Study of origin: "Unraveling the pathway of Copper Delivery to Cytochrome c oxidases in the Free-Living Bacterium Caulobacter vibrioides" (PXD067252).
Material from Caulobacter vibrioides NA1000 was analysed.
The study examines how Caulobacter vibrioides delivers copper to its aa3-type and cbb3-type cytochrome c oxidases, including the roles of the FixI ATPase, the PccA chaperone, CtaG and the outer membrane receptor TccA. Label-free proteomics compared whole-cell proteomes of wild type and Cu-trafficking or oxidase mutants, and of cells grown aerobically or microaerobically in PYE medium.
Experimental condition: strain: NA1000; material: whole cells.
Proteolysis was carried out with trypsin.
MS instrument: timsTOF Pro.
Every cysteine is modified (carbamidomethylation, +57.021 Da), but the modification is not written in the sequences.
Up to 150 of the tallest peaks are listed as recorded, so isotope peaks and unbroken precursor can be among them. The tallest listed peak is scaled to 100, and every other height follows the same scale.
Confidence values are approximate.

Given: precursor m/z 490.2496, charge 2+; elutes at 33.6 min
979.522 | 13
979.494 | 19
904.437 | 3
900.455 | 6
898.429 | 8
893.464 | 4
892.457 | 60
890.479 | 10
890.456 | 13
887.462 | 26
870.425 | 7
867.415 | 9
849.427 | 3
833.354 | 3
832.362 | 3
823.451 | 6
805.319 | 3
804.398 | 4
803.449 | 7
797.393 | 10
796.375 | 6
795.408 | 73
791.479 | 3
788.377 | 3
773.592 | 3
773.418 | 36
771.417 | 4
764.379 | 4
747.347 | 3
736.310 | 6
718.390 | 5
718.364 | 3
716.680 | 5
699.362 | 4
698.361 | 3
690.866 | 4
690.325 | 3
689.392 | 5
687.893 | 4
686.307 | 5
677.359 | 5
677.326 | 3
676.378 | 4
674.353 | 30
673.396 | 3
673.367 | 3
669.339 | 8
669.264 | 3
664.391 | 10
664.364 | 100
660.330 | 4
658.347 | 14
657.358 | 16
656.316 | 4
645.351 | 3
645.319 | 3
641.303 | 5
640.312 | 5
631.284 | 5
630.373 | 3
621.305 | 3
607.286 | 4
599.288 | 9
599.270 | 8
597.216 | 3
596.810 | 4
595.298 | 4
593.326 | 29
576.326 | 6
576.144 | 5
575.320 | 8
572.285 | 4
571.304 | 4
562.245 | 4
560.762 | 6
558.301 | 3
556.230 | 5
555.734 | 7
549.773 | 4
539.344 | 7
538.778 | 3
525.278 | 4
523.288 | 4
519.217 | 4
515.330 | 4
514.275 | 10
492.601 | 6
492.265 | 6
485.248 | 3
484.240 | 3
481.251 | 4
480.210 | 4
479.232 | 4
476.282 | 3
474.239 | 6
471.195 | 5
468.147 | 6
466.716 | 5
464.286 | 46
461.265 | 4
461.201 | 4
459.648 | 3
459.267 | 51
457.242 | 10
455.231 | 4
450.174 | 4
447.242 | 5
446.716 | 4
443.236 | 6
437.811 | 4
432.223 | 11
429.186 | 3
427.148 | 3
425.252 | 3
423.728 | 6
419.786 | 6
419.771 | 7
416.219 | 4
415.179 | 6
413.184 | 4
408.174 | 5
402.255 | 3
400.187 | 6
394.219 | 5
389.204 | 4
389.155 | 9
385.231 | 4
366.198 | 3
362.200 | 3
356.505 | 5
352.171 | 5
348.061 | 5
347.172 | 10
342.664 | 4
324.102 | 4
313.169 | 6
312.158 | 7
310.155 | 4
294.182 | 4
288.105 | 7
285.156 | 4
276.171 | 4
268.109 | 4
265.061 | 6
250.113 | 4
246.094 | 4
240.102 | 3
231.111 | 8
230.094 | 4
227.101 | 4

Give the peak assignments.
  294.182 y2 +FK
  464.286 y4 +GL
  593.326 y5 +E
  664.364 y6 +A
  795.408 y7 +M
  892.457 y8 +P
  686.307 b7
  276.171 y2-H2O
  575.320 y5-H2O
  389.204 y7-H2O^2
  979.494 precursor
  599.288 PMAEGL internal
  893.464 y8+i

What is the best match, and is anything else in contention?
SPMAEGLFK
Estimated probability: 99%
Close rivals: none in contention

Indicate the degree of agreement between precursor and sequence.
Calc. m/z 490.2495, error +0.2 ppm.

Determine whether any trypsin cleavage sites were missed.
It has none.